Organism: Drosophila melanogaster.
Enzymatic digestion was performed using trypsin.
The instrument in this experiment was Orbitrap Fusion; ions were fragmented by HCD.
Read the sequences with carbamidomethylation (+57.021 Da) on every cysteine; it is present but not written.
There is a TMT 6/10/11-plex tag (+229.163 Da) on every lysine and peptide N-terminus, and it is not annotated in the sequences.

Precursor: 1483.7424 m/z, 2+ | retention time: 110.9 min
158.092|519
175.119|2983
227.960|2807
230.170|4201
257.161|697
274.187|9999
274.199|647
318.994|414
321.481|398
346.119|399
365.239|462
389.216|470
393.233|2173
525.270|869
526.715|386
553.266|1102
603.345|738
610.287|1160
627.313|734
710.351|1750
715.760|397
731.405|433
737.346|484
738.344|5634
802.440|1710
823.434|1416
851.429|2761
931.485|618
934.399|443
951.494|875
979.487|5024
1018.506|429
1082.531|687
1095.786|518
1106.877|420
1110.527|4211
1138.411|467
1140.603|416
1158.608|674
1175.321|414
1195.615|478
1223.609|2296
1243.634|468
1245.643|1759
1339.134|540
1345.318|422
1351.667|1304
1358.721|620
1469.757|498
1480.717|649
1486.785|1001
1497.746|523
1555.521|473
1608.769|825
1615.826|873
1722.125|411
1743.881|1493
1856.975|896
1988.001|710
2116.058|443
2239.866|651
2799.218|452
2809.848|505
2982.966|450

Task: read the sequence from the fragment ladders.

The precursor is at m/z 1483.7424, its charge is 2+, and its neutral mass is 2965.470 Da.

The y ladder begins at 19.018 (water plus a proton) and is read from the C-terminus:
y1 175.119: +156.101 = R
y2 274.187: +99.068 = V
y3 389.216: +115.029 = D
y5 603.345: +214.129 = a gap consistent with L/I + T
y6 731.405: +128.060 = Q
y7 802.440: +71.035 = A
y8 931.485: +129.045 = E
y10 1158.608: +227.123 = a gap consistent with A + R, or L/I + N, or Q + V
y11 1245.643: +87.035 = S
y12 1358.721: +113.078 = L/I
y13 1486.785: +128.064 = Q
y14 1615.826: +129.041 = E
y15 1743.881: +128.055 = Q
y16 1856.975: +113.094 = L/I
y17 1988.001: +131.026 = M
y18 2116.058: +128.057 = Q
Step from the final y ion to the whole peptide (MH+): 850.42 = a gap (residues unknown)

b series, reading in from the N-terminus, initial value a proton (1.007):
b1 393.233: +392.226 = Y with the terminal +229.16
b2 553.266: +160.033 = C(+57.02)
b3 610.287: +57.021 = G
b4 738.344: +128.057 = Q
b5 851.429: +113.085 = L/I
b6 979.487: +128.058 = Q
b7 1110.527: +131.040 = M
b8 1223.609: +113.082 = L/I
b9 1351.667: +128.058 = Q
b10 1480.717: +129.050 = E
b11 1608.769: +128.052 = Q

Partial sequence: YCGQLQMLQEQLS<gap 227.123>EAQ<gap 214.129>DVR. L is written for L/I.

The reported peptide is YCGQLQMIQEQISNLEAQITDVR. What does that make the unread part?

227.123: NL, 227.127 by calculation
214.129: IT, 214.132 by calculation
The whole peptide comes to 2965.484 Da, against 2965.470 measured.

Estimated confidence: secure, 99%
Explained peaks:
  158.092 y1-NH3
  175.119 y1
  230.170 whole tag
  257.161 y2-NH3
  274.187 y2
  346.119 int. CGQ
  365.239 a1
  389.216 y3
  393.233 b1
  525.270 a2
  553.266 b2
  603.345 y5
  610.287 b3
  710.351 a4
  731.405 y6
  738.344 b4
  802.440 y7
  823.434 a5
  851.429 b5
  931.485 y8
  951.494 a6
  979.487 b6
  1082.531 a7
  1110.527 b7
  1140.603 y10-H2O
  1158.608 y10
  1195.615 a8
  1223.609 b8
  1245.643 y11
  1351.667 b9
  1358.721 y12
  1469.757 y13-NH3
  1480.717 b10
  1486.785 y13
  1608.769 b11
  1615.826 y14
  1743.881 y15
  1856.975 y16
  1988.001 y17
  2116.058 y18